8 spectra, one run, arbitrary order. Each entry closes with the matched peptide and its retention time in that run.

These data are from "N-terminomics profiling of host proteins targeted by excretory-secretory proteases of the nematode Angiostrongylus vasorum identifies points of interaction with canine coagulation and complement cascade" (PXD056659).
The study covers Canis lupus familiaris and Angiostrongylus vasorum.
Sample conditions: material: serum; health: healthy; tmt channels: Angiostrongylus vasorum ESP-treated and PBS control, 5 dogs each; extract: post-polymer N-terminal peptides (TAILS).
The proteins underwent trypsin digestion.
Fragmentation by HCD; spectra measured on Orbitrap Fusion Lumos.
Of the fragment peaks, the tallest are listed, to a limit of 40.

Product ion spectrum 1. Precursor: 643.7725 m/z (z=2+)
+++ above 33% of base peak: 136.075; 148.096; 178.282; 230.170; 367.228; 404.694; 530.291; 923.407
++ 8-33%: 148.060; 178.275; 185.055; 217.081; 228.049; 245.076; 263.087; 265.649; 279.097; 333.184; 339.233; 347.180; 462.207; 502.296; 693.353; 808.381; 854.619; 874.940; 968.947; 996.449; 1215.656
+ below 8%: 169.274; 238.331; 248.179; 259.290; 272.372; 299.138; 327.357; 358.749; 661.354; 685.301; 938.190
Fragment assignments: 148.060 y1; 263.087 y2; 367.228 b1; 530.291 b2; 693.353 b3; 808.381 b4; 404.694 b4^2; 923.407 b5; 462.207 b5^2; 245.076 y2-H2O; 339.233 a1; 502.296 a2; 217.081 internal-DT; 279.097 internal-YD; 136.075 imm Y; 230.170 intact tag
Top candidate: (tmt)-HYYDDTDE
Est. probability: 0.99
Retention time: 37.9 min

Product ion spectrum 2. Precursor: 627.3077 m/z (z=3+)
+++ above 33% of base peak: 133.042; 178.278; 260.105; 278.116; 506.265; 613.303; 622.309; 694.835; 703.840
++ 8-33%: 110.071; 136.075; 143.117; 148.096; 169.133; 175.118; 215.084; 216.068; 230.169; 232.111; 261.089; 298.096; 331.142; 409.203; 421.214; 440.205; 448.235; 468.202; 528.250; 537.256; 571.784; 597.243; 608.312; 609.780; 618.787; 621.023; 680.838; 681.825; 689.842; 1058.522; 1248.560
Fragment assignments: 278.116 y2; 331.142 b3; 468.202 b4; 597.243 b5; 506.265 b7^2; 571.784 b8^2; 622.309 b9^2; 703.840 b10^2; 260.105 y2-H2O; 613.303 b9-H2O^2; 694.835 b10-H2O^2; 143.117 a2; 440.205 a4; 298.096 internal-C(cam)H; 110.071 imm H; 133.042 imm C(cam); 136.075 imm Y; 230.169 intact tag
Top candidate: AVC(cam)HEGK(tmt)MTYPVC(cam)V
Est. probability: 0.99
Retention time: 62.1 min

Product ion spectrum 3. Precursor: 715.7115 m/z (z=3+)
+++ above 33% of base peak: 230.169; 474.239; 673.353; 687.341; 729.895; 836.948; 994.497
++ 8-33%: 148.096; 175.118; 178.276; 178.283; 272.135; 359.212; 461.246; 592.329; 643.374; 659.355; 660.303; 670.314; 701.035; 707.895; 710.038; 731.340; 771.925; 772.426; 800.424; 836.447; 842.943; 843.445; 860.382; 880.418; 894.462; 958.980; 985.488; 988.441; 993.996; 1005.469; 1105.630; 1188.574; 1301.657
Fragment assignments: 175.118 y1; 461.246 y4; 687.341 y6; 800.424 y7; 643.374 y9^2; 707.895 y10^2; 771.925 y12^2; 836.447 y13^2; 359.212 b1; 474.239 b2; 660.303 b4; 731.340 b5; 860.382 b6; 988.441 b7; 673.353 b8^2; 729.895 b9^2; 842.943 b11^2; 272.135 y2-NH3; 670.314 y6-NH3; 710.038 p-NH3^3; 230.169 intact tag; 772.426 y12^2 isotope; 836.948 y13^2 isotope; 843.445 b11^2 isotope
Top candidate: (tmt)-EDEGAEQK(tmt)IPEATNR
Est. probability: 0.99
Retention time: 46.9 min

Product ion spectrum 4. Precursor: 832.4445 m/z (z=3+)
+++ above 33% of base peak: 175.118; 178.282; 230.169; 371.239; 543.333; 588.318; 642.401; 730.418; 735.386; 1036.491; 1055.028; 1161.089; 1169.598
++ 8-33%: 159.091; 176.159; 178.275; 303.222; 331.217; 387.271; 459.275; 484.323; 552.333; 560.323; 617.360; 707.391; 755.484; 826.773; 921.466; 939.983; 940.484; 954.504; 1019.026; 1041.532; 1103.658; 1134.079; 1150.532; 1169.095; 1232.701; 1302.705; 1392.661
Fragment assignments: 175.118 y1; 387.271 y3; 617.360 y5; 1103.658 y7; 552.333 y7^2; 1232.701 y8; 730.418 y10^2; 954.504 y13^2; 1019.026 y14^2; 331.217 b1; 459.275 b2; 588.318 b3; 735.386 b4; 921.466 b5; 1036.491 b6; 1150.532 b7; 1392.661 b9; 939.983 b11^2; 1055.028 b13^2; 543.333 y7-H2O^2; 303.222 a1; 560.323 a3; 707.391 a4; 826.773 p-NH3^3; 159.091 imm W; 230.169 intact tag; 940.484 b11^2 isotope
Top candidate: (tmt)-TQEFWDNLEK(tmt)ETEVLR
Est. probability: 0.99
Retention time: 108.1 min

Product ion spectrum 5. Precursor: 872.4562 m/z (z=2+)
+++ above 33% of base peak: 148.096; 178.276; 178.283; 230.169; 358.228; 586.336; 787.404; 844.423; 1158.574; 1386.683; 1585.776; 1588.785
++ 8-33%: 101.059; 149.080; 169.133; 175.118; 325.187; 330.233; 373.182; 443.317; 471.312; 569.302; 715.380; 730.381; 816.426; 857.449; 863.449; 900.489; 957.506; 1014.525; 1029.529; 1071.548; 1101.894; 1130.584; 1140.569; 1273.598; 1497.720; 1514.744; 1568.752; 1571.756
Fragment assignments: 175.118 y1; 730.381 y7; 787.404 y8; 900.489 y9; 1029.529 y10; 1273.598 y12; 1386.683 y13; 358.228 b1; 471.312 b2; 586.336 b3; 715.380 b4; 844.423 b5; 957.506 b6; 1014.525 b7; 1071.548 b8; 1158.574 b9; 373.182 y3-NH3; 1140.569 b9-H2O; 330.233 a1; 443.317 a2; 816.426 a5; 1130.584 a9; 863.449 p-H2O^2; 325.187 internal-PVQ; 230.169 intact tag
Top candidate: (tmt)-QLDEELGGSPVQSR
Est. probability: 0.99
Retention time: 60.3 min

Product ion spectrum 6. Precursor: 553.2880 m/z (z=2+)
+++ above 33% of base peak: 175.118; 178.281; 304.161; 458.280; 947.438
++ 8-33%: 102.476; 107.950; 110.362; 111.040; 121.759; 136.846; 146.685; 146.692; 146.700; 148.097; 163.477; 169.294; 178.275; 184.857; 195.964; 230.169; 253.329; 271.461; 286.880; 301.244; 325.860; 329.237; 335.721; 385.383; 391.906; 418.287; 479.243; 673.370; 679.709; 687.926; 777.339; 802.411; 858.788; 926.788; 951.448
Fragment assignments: 175.118 y1; 304.161 y2; 777.339 y6; 329.237 b1; 458.280 b2; 673.370 b4; 802.411 b5; 301.244 a1; 230.169 intact tag
Top candidate: (tmt)-VETNEER
Est. probability: 0.95
Retention time: 23.7 min

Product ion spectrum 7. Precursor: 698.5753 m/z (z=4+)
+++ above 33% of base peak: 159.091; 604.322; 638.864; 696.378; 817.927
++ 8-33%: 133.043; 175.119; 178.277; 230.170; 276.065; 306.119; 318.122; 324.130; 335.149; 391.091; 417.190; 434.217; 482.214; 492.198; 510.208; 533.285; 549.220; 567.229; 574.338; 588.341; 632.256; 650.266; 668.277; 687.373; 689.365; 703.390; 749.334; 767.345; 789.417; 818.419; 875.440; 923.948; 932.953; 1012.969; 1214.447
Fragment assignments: 175.119 y1; 335.149 y2; 434.217 y3; 533.285 y4; 604.322 y5; 703.390 y6; 818.419 y7; 588.341 y8^2; 638.864 y9^2; 696.378 y10^2; 789.417 y11^2; 817.927 y12^2; 875.440 y13^2; 932.953 y14^2; 1012.969 y15^2; 324.130 b3; 510.208 b4; 567.229 b5; 668.277 b6; 767.345 b7; 1214.447 b11; 318.122 y2-NH3; 417.190 y3-NH3; 687.373 y10-H2O^2; 923.948 y14-H2O^2; 306.119 b3-H2O; 492.198 b4-H2O; 549.220 b5-H2O; 650.266 b6-H2O; 749.334 b7-H2O; 482.214 a4; 276.065 internal-C(cam)D; 391.091 internal-C(cam)DD; 574.338 internal-DTK(tmt); 689.365 internal-DTK(tmt)D; 133.043 imm C(cam); 159.091 imm W; 230.170 intact tag
Top candidate: EGHWGTVC(cam)DDGWDTK(tmt)DVAVVC(cam)R
Est. probability: 0.99
Retention time: 72.7 min

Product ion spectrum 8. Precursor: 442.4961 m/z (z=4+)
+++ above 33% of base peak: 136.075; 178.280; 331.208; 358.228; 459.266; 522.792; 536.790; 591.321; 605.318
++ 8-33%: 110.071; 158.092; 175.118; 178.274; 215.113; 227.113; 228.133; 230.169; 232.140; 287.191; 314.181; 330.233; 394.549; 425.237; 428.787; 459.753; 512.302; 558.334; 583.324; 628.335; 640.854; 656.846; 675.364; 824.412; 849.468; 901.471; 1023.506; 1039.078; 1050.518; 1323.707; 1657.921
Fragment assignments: 175.118 y1; 232.140 y2; 331.208 y3; 459.266 y4; 558.334 y5; 849.468 y8; 425.237 y8^2; 628.335 y11^2; 656.846 y12^2; 287.191 b1; 358.228 b2; 512.302 b4; 675.364 b5; 459.753 b7^2; 536.790 b9^2; 605.318 b10^2; 158.092 y1-NH3; 215.113 y2-NH3; 314.181 y3-NH3; 901.471 b7-NH3; 330.233 a2; 228.133 internal-VQ; 110.071 imm H; 136.075 imm Y; 230.169 intact tag
Top candidate: (tmt)-GAPGYSRPGHVQVGR
Est. probability: 0.99
Retention time: 33.3 min